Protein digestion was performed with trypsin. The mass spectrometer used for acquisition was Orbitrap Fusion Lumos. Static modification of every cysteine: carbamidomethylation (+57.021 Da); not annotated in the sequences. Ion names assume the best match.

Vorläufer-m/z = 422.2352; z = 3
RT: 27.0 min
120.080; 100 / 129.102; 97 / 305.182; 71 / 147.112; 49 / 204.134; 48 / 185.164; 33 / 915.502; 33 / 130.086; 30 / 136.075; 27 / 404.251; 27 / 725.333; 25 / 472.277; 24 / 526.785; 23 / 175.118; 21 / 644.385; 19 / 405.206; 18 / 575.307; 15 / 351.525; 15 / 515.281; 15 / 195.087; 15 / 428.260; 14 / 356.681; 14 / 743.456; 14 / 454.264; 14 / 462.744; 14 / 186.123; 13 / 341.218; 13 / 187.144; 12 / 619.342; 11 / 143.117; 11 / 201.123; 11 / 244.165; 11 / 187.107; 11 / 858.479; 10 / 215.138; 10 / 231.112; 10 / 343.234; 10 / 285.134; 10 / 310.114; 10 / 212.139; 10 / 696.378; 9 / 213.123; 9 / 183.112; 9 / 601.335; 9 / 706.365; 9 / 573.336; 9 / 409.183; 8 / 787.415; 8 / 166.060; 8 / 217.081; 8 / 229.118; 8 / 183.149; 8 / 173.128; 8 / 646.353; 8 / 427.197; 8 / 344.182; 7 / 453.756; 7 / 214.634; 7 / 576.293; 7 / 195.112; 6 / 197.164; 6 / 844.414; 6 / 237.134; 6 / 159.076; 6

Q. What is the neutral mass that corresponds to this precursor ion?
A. In daltons, 1263.684, from (m/z − 1.00728) × 3.

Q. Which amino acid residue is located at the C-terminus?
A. K, that is, lysine.

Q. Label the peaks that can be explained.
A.
* 147.112 = y1
* 204.134 = y2
* 305.182 = y3
* 404.251 = y4
* 646.353 = y6
* 343.234 = b3
* 472.277 = b4
* 619.342 = b5
* 129.102 = y1-H2O
* 130.086 = y1-NH3
* 186.123 = y2-H2O
* 187.107 = y2-NH3
* 515.281 = y5-NH3
* 212.139 = b2-H2O
* 213.123 = b2-NH3
* 454.264 = b4-H2O
* 601.335 = b5-H2O
* 844.414 = b7-NH3
* 159.076 = int. TG
* 173.128 = int. VT-CO
* 183.112 = int. VT-H2O
* 187.144 = int. TL-CO
* 201.123 = int. VT
* 215.138 = int. TL
* 344.182 = int. TLE
* 120.080 = immonium F

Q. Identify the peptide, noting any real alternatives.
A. KTLEFNQVTGK
Estimated confidence: almost certain
Alternatives: none found
Likely also present: LVHGDVFRPPK, 3+, precursor 422.24. Ions: y2 244.165, y3 341.218, y5 644.385, y6 743.456, y7 858.479, y8 915.502